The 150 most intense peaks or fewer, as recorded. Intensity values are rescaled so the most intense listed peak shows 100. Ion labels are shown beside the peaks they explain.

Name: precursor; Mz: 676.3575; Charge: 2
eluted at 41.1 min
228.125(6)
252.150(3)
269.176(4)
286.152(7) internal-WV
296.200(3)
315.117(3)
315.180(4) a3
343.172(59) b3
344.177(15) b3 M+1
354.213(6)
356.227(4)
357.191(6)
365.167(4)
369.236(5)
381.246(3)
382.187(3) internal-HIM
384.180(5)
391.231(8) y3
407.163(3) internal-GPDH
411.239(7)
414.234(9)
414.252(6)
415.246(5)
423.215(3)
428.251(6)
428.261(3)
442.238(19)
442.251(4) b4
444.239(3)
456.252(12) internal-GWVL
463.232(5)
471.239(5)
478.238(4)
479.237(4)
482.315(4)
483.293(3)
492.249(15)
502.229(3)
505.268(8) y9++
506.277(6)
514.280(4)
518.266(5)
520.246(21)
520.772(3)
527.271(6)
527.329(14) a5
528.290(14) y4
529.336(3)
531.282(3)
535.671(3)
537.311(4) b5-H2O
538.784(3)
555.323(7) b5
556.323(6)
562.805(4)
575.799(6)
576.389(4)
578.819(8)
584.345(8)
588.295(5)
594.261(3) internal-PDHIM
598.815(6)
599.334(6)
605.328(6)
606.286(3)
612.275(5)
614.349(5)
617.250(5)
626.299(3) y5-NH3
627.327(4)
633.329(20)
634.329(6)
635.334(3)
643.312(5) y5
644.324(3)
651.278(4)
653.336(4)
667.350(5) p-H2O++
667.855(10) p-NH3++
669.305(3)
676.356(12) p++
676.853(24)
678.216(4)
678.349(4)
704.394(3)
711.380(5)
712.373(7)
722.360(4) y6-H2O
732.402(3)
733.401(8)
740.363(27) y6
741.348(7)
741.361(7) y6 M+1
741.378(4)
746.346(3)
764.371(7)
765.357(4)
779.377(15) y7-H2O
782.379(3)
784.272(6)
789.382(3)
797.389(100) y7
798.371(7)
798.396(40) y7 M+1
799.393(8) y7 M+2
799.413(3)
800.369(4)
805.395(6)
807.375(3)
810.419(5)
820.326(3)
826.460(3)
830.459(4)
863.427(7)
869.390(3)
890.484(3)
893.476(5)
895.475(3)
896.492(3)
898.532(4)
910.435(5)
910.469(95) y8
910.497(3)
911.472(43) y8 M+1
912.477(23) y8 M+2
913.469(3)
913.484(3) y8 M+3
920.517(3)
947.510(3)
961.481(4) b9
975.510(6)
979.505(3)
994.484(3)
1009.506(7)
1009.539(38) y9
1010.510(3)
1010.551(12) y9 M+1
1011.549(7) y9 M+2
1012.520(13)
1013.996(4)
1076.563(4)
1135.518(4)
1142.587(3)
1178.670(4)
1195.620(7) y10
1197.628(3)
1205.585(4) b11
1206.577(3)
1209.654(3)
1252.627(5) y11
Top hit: VGWVLGPDHIMK
P(correct): 99%
Modifications: none | Formula: C63H98N16O15S | Monoisotopic mass: 1350.7118 Da | Precursor error: -8.4 ppm | Explained intensity: 53% | Cleavages seen: 10 of 11 | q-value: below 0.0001 | Neutral mass: 1350.700 Da

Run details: Sample conditions: organism: Macaca fascicularis; material: sperm. Proteolytic enzyme: trypsin. Which instrument? timsTOF Pro.